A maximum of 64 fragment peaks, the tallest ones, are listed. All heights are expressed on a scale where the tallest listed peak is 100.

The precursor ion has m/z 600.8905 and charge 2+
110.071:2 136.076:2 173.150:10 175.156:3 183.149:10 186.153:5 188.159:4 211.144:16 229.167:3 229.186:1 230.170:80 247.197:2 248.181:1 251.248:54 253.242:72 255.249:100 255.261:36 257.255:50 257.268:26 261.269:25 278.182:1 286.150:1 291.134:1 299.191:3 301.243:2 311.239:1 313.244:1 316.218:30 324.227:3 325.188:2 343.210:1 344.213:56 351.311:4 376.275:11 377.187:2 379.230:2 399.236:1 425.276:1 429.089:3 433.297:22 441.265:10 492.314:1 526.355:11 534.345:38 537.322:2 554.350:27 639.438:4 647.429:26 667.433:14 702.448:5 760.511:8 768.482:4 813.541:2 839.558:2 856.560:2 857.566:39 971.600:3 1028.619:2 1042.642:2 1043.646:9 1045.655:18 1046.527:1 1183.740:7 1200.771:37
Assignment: [+229.1629]-NPLITGK[+229.1629] (confidence 0.99)
Modified residues: a TMT 6/10/11-plex tag on the N-terminus and a TMT 6/10/11-plex tag on K7
Precursor error: +1.7 ppm
Residues the ladder does not order: none
Interpreted peaks: 230.170 [whole tag], 316.218 [a1], 324.227 [internal-PLI], 344.213 [b1], 376.275 [y1], 425.276 [internal-PLIT], 433.297 [y2], 441.265 [b2], 526.355 [a3], 534.345 [y3], 537.322 [b3-NH3], 554.350 [b3], 639.438 [a4], 647.429 [y4], 667.433 [b4], 760.511 [y5], 768.482 [b5], 839.558 [y6-H2O], 857.566 [y6], 1200.771 [precursor]

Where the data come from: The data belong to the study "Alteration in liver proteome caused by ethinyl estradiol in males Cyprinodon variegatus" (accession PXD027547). The sample is from Cyprinodon variegatus. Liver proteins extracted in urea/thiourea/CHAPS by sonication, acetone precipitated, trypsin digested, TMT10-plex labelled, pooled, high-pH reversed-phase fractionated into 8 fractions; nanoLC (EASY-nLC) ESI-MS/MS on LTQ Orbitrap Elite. Experimental condition: run type: fraction series; material: liver; sex: male; TMT mix: 5 ethinyl estradiol 100 ng/L pools and 5 solvent control (DMSO) pools; time: 7 days exposure. Cleavage enzyme: trypsin. For these measurements the instrument was LTQ Orbitrap Elite.